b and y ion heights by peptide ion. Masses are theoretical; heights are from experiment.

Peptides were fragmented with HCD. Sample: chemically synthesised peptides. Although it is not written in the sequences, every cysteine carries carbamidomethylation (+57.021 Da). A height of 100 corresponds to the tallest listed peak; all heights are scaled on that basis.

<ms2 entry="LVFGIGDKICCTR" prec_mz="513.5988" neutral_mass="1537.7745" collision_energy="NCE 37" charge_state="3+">
<peak_mz>175.119 213.160 276.167 355.160 419.207 436.197 476.721 505.231 561.773 590.284 596.228 663.818 709.312 713.352 837.407 952.434 1009.455 1122.539 1179.561</peak_mz>
<height>28 41 4 3 22 15 9 52 30 62 100 57 93 3 45 17 82 3 11</height>
<annotation>"y(1)" "b(2)" "y(2)" "y(5) 2+" "y(6) 2+" "y(3)" "y(7) 2+" "y(8) 2+" "y(9) 2+" "y(10) 2+" "y(4)" "y(11) 2+" "y(5)" "y(12) 2+" "y(6)" "y(7)" "y(8)" "y(9)" "y(10)"</annotation>
</ms2>

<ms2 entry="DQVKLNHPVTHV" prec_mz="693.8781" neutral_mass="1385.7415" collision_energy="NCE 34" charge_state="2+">
<peak_mz>118.086 244.093 255.145 343.161 356.193 418.225 455.261 466.751 471.256 516.285 522.801 552.314 566.809 572.335 584.340 635.339 689.373 698.383 803.416 835.442 916.500 932.495 1031.563 1044.595 1132.611 1143.663</peak_mz>
<height>1 100 55 15 32 4 5 2 1 3 14 46 2 7 9 8 11 5 14 26 18 2 7 14 5 5</height>
<annotation>"y(1)" "b(2)" "y(2)" "b(3)" "y(3)" "b(7) 2+" "y(4)" "b(8) 2+" "b(4)" "b(9) 2+" "y(9) 2+" "y(5)" "b(10) 2+" "y(10) 2+" "b(5)" "b(11) 2+" "y(6)" "b(6)" "y(7)" "b(7)" "y(8)" "b(8)" "b(9)" "y(9)" "b(10)" "y(10)"</annotation>
</ms2>

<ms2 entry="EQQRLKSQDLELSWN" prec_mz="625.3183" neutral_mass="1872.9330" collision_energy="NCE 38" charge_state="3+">
<peak_mz>133.061 258.108 319.140 328.180 499.773 542.268 557.286 613.828 655.352 678.349 734.891 778.407 783.447 870.479 1113.565</peak_mz>
<height>100 7 13 2 4 15 14 9 16 11 5 3 11 7 8</height>
<annotation>"y(1)" "b(2)" "y(2)" "b(5) 2+" "b(8) 2+" "b(4)" "b(9) 2+" "b(10) 2+" "b(5)" "b(11) 2+" "b(12) 2+" "b(13) 2+" "b(6)" "b(7)" "b(9)"</annotation>
</ms2>

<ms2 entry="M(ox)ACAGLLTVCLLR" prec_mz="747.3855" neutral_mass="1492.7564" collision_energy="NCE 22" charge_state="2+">
<peak_mz>175.119 219.080 288.203 379.110 401.287 450.148 507.169 561.318 620.253 638.349 660.386 673.868 733.337 761.434 834.385 874.518 933.453 987.602 1044.623 1093.484 1115.661 1206.568 1275.691 1319.652 1346.728</peak_mz>
<height>17 28 14 54 8 35 18 55 53 39 30 1 50 100 15 100 11 27 93 4 69 5 47 8 5</height>
<annotation>"y(1)" "b(2)" "y(2)" "b(3)" "y(3)" "b(4)" "b(5)" "y(4)" "b(6)" "y(11) 2+" "y(5)" "y(12) 2+" "b(7)" "y(6)" "b(8)" "y(7)" "b(9)" "y(8)" "y(9)" "b(10)" "y(10)" "b(11)" "y(11)" "b(12)" "y(12)"</annotation>
</ms2>

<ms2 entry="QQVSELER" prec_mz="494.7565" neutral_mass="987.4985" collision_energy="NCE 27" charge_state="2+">
<peak_mz>175.119 257.124 304.162 317.164 356.193 366.698 417.246 546.288 633.320 732.389 860.447</peak_mz>
<height>10 10 10 2 2 7 24 21 100 59 3</height>
<annotation>"y(1)" "b(2)" "y(2)" "y(5) 2+" "b(3)" "y(6) 2+" "y(3)" "y(4)" "y(5)" "y(6)" "y(7)"</annotation>
</ms2>

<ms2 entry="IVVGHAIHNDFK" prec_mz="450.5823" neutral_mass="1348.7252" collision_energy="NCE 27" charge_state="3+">
<peak_mz>147.113 213.160 294.181 409.208 491.249 519.759 523.251 528.783 569.294 577.346 618.828 660.310 773.394 844.431 1038.512</peak_mz>
<height>8 25 36 2 27 34 6 6 100 2 39 12 10 28 3</height>
<annotation>"y(1)" "b(2)" "y(2)" "y(3)" "y(8) 2+" "y(9) 2+" "y(4)" "b(10) 2+" "y(10) 2+" "b(6)" "y(11) 2+" "y(5)" "y(6)" "y(7)" "y(9)"</annotation>
</ms2>

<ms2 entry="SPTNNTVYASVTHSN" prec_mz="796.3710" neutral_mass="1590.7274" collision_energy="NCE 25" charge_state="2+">
<peak_mz>133.061 185.092 220.093 286.140 357.152 400.183 458.199 514.226 557.268 615.273 644.300 653.805 686.828 704.329 714.342 715.337 730.344 752.855 877.405 878.400 948.442 977.469 1035.474 1078.516 1134.543 1192.559 1235.590 1306.602 1407.650</peak_mz>
<height>1 13 3 8 25 15 32 19 12 19 36 2 23 7 23 44 31 29 6 100 10 40 4 26 2 17 5 12 9</height>
<annotation>"y(1)" "b(2)" "y(2)" "b(3)" "y(3)" "b(4)" "y(4)" "b(5)" "y(5)" "b(6)" "y(6)" "y(12) 2+" "b(13) 2+" "y(13) 2+" "b(7)" "y(7)" "b(14) 2+" "y(14) 2+" "b(8)" "y(8)" "b(9)" "y(9)" "b(10)" "y(10)" "b(11)" "y(11)" "b(12)" "y(12)" "y(13)"</annotation>
</ms2>

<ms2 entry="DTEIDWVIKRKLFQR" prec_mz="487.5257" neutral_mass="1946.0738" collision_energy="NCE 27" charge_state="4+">
<peak_mz>175.119 217.082 346.124 363.573 396.596 424.267 458.622 488.314 496.965 534.659 544.856 563.330 577.674 594.390 611.356 687.430 744.944 801.486</peak_mz>
<height>3 47 5 3 3 4 42 12 52 100 27 2 97 16 7 13 31 3</height>
<annotation>"y(1)" "b(2)" "b(3)" "y(8) 3+" "y(9) 3+" "y(6) 2+" "y(10) 3+" "y(7) 2+" "y(11) 3+" "y(12) 3+" "y(8) 2+" "y(4)" "y(13) 3+" "y(9) 2+" "y(14) 3+" "y(10) 2+" "y(11) 2+" "y(12) 2+"</annotation>
</ms2>

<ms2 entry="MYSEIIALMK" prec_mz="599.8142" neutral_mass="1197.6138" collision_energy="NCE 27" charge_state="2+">
<peak_mz>147.113 278.153 295.111 382.143 391.237 462.274 511.186 534.294 575.359 688.443 817.485 904.517 1067.581</peak_mz>
<height>5 5 25 5 5 9 4 3 14 16 13 100 27</height>
<annotation>"y(1)" "y(2)" "b(2)" "b(3)" "y(3)" "y(4)" "b(4)" "y(9) 2+" "y(5)" "y(6)" "y(7)" "y(8)" "y(9)"</annotation>
</ms2>

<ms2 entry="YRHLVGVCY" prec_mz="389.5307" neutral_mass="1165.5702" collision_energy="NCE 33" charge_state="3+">
<peak_mz>182.081 229.119 285.661 320.172 335.195 342.112 363.706 413.240 457.231 570.315 669.383 726.405 825.473</peak_mz>
<height>61 7 20 15 13 4 46 13 78 46 21 100 15</height>
<annotation>"y(1)" "b(3) 2+" "b(4) 2+" "b(2)" "b(5) 2+" "y(2)" "b(6) 2+" "b(7) 2+" "b(3)" "b(4)" "b(5)" "b(6)" "b(7)"</annotation>
</ms2>

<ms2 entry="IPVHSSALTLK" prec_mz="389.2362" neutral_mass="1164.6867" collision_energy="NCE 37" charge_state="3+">
<peak_mz>147.113 211.144 260.197 310.213 346.690 361.245 428.748 447.271 474.329 545.366 632.398 692.373 719.430 856.489 955.557</peak_mz>
<height>100 2 48 3 1 42 48 2 16 10 22 33 63 23 4</height>
<annotation>"y(1)" "b(2)" "y(2)" "b(3)" "b(7) 2+" "y(3)" "y(8) 2+" "b(4)" "y(4)" "y(5)" "y(6)" "b(7)" "y(7)" "y(8)" "y(9)"</annotation>
</ms2>

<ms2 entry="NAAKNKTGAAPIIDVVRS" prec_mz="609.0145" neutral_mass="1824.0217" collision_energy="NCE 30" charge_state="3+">
<peak_mz>106.050 186.087 257.124 262.151 314.182 344.703 361.219 385.219 449.771 460.288 464.254 485.290 499.262 512.780 569.322 575.315 627.357 663.891 683.378 688.399 720.912 728.405 784.960 801.483 820.478 856.464 898.536 927.501 969.573 1040.610 1097.631 1198.679</peak_mz>
<height>9 31 10 3 3 3 6 1 100 23 12 9 5 9 14 56 6 3 6 87 6 3 12 29 19 8 97 37 6 3 6 4</height>
<annotation>"y(1)" "b(2)" "b(3)" "y(2)" "b(6) 2+" "y(6) 2+" "y(3)" "b(4)" "y(8) 2+" "y(4)" "b(10) 2+" "y(9) 2+" "b(5)" "b(11) 2+" "b(12) 2+" "y(5)" "b(6)" "y(13) 2+" "b(14) 2+" "y(6)" "y(14) 2+" "b(7)" "y(15) 2+" "y(7)" "y(16) 2+" "b(9)" "y(8)" "b(10)" "y(9)" "y(10)" "y(11)" "y(12)"</annotation>
</ms2>